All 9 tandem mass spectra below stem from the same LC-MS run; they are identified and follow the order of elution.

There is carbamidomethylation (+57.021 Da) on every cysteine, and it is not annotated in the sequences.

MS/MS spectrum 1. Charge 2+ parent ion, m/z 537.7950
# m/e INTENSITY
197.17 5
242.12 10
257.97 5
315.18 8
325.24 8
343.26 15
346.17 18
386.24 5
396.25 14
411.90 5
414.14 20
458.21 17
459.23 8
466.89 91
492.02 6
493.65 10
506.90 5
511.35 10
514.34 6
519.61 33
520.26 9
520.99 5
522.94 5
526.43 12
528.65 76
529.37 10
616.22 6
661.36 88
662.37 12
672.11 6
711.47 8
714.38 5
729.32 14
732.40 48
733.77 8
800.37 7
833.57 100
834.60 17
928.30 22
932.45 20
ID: AAVTADSIAQK [99%]
Elemental formula: C45H79N13O17
Calculated mass: 1073.5717 Da
Explained intensity: 78%
Peak assignments:
242.12  b3
315.18  a4
325.24  b4-H2O
343.26  b4
346.17  y3
386.24  a5
396.25  b5-H2O
414.14  b5
459.23  y4
466.89  y9^2
528.65  prec-H2O^2
616.22  b7
661.36  y6
662.37  y6 iso1
714.38  y7-H2O
729.32  b8
732.40  y7
800.37  b9
833.57  y8
834.60  y8 iso1
928.30  b10
932.45  y9

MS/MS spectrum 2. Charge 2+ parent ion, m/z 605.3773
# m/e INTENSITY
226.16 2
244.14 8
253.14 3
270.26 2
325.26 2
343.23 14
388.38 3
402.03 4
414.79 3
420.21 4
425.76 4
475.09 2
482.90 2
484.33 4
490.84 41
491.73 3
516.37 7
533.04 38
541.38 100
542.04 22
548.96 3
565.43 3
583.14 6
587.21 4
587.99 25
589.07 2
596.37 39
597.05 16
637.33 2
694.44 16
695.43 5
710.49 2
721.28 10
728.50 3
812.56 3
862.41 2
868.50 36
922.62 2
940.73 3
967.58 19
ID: IRVIPDRVNK [99%]
Elemental formula: C53H96N18O14
Calculated mass: 1208.7353 Da
Explained intensity: 23%
Peak assignments:
244.14  y2-NH3
253.14  b2-NH3
270.26  b2
343.23  y3-NH3
516.37  y4
548.96  y9^2
596.37  prec-H2O^2
694.44  b6
695.43  b6 iso1
710.49  y6-H2O
728.50  y6
922.62  y8-H2O
940.73  y8

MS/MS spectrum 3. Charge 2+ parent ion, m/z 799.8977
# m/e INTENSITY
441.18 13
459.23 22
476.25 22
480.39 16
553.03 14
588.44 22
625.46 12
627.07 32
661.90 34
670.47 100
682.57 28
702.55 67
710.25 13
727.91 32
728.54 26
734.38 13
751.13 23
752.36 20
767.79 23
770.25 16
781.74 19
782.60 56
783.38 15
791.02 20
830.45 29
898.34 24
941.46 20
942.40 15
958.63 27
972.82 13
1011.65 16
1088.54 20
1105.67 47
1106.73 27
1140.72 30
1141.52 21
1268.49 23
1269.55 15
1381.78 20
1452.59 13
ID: GSDSFFQKNEQIAK [99%]
Elemental formula: C70H107N19O24
Calculated mass: 1597.7736 Da
Explained intensity: 57%
Peak assignments:
459.23  y4
476.25  b5-H2O
588.44  y5
627.07  y10^2
670.47  y11^2
702.55  y6
727.91  y12^2
791.02  prec-H2O^2
830.45  y7
958.63  y8
1011.65  b9
1105.67  y9
1106.73  y9 iso1
1140.72  b10
1141.52  b10 iso1
1268.49  b11
1269.55  b11 iso1
1381.78  b12
1452.59  b13

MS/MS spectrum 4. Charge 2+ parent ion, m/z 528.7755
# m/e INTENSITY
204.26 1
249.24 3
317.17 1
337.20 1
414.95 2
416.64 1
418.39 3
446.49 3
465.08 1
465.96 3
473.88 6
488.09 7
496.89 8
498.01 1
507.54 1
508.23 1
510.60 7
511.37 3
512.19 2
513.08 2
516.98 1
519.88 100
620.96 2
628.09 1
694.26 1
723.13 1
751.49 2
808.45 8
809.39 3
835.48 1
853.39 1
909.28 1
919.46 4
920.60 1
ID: M(ox)TGGYITLGK [99%]
Elemental formula: C46H77N11O15S
Calculated mass: 1055.5321 Da
Explained intensity: 65%
Peak assignments:
249.24  b2
418.39  y4
446.49  y9-H2O^2
519.88  prec-H2O^2
808.45  y8
809.39  y8 iso1

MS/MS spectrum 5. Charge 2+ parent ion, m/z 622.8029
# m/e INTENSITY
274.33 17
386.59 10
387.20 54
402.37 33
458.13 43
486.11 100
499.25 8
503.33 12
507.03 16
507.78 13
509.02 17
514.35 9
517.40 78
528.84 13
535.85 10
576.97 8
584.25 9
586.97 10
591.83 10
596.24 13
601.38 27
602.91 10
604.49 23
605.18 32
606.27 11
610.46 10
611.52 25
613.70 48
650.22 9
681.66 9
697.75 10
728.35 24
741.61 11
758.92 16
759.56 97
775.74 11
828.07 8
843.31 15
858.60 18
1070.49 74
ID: (pyro)-QQM(ox)VELDQVR [99%]
Elemental formula: C51H85N15O19S
Calculated mass: 1243.5867 Da
Explained intensity: 60%
Peak assignments:
274.33  y2
387.20  b3
402.37  y3
486.11  b4
499.25  y4-H2O
503.33  y8^2
517.40  y4
613.70  prec-H2O^2
728.35  b6
759.56  y6
843.31  b7
858.60  y7
1070.49  b9

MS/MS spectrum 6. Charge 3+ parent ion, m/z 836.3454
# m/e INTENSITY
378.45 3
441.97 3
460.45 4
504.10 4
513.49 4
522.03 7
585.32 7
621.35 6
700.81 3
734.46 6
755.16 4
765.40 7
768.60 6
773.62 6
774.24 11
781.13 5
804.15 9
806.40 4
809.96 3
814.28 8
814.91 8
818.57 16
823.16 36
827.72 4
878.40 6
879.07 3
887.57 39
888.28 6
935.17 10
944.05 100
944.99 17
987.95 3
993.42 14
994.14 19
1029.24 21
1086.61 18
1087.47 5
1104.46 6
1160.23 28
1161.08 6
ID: STFDAVLEDEDEDNGDHGDGQGGK [90%]
Elemental formula: C100H147N29O47
Calculated mass: 2506.0004 Da
Explained intensity: 63%
Peak assignments:
522.03  b5
621.35  b6
700.81  y14^2
734.46  b7
755.16  y8
765.40  y15^2
823.16  y16^2
887.57  y17^2
935.17  y18-H2O^2 or y18-NH3^2
944.05  y18^2
993.42  y19^2
1029.24  y20^2
1086.61  y21^2
1160.23  y22^2

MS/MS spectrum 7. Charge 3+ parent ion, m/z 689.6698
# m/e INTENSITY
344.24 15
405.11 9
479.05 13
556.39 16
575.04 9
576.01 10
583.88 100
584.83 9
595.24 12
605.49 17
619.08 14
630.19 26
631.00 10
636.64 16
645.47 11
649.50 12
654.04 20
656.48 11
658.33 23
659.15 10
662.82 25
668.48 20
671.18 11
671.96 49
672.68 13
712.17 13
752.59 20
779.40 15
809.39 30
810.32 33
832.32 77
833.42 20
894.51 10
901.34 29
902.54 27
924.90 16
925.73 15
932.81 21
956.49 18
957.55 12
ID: FAGEPKAEAPLM(ox)GFSNAEGK [99%]
Elemental formula: C91H139N23O30S
Calculated mass: 2065.9779 Da
Explained intensity: 50%
Peak assignments:
556.39  b11^2
583.88  y11^2
605.49  y6
630.19  b12^2 or b6
649.50  b13-H2O^2
658.33  b13^2
752.59  y7
809.39  y8
832.32  y16^2 or b16^2
901.34  b9
924.90  y18^2
932.81  b18^2
956.49  y9
957.55  y9 iso1

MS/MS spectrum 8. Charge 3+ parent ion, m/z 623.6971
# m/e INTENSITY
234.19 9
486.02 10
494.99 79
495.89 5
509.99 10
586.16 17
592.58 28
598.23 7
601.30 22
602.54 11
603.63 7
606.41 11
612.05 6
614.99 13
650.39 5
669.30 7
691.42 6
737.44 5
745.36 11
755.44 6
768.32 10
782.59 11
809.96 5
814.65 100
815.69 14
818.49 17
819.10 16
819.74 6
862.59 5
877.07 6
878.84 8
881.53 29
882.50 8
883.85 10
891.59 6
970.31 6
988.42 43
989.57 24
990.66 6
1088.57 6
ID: IKNELALVPAESLKESK [99%]
Elemental formula: C83H145N21O27
Calculated mass: 1868.0619 Da
Explained intensity: 68%
Peak assignments:
234.19  y2
486.02  y9-H2O^2
494.99  y9^2
586.16  y16^3 or y5-H2O
598.23  b5
601.30  y11^2
669.30  b6
691.42  y6
745.36  b14-H2O^2 or b14-NH3^2
782.59  b7
814.65  y15^2
818.49  b15^2
878.84  y16^2
881.53  b8
882.50  b8 iso1
891.59  y8
988.42  y9
989.57  y9 iso1

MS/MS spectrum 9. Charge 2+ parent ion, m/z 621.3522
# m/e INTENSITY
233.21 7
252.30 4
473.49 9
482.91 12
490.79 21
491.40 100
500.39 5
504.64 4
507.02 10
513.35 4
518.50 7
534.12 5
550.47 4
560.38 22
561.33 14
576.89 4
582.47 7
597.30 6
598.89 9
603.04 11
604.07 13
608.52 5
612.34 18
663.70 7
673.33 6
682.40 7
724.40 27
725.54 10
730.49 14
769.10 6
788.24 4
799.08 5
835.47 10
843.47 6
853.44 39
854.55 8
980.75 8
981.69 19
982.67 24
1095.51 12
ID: FIKEYGPFLK [99%]
Elemental formula: C63H92N12O14
Calculated mass: 1240.6856 Da
Explained intensity: 56%
Peak assignments:
233.21  a2
491.40  y8^2
500.39  b4-H2O
518.50  b4
612.34  prec-H2O^2
724.40  y6
725.54  y6 iso1
835.47  b7
853.44  y7
854.55  y7 iso1
981.69  y8
982.67  b8
1095.51  b9

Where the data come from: The sample derives from Trypanosoma brucei. The study examines whether the Trypanosoma brucei zinc-finger protein UMSBP2 acts as a chromatin remodeler. Proteins binding UMSBP2 were captured from cell lysate on an affinity column carrying UMSBP2, eluted with high salt, separated by SDS-PAGE, and gel bands were identified by LC-MS/MS. Sample conditions: material: cell lysate; treatment: affinity pull-down with TbUMSBP2 bait; extract: high-salt eluate, SDS-PAGE gel band, tryptic digest. For digestion, trypsin was used. Spectra were acquired by CID fragmentation; the instrument was LTQ Orbitrap. Fragment m/z values are accurate only to about 0.5.